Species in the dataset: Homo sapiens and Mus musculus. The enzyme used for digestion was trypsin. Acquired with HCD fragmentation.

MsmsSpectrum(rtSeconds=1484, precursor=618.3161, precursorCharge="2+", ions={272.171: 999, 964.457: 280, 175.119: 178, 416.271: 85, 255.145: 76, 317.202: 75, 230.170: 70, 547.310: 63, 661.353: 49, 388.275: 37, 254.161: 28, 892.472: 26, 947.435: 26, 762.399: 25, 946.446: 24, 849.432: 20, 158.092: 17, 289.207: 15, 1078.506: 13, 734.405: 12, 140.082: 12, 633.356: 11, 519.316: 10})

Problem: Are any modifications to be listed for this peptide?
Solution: Yes, it bears a TMT 6/10/11-plex tag on the N-terminus.

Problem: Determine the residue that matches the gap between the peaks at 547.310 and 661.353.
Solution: Gap: 114.043 | Match: asparagine (N) | Residue mass: 114.043

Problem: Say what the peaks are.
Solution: {"175.119": "y1 +R", "272.171": "y2 +P", "317.202": "b1 +[TMT6plex]-S", "416.271": "b2 +V", "547.310": "b3 +M", "661.353": "b4 +N", "762.399": "b5 +T", "849.432": "b6 +S", "964.457": "b7 +D", "158.092": "y1-NH3", "254.161": "y2-H2O", "255.145": "y2-NH3", "946.446": "b7-H2O", "947.435": "b7-NH3", "289.207": "a1", "388.275": "a2", "519.316": "a3", "633.356": "a4", "734.405": "a5", "230.170": "intact tag"}

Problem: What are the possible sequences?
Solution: [TMT6plex]-SVMNTSDPR
Reliability: very high, 99%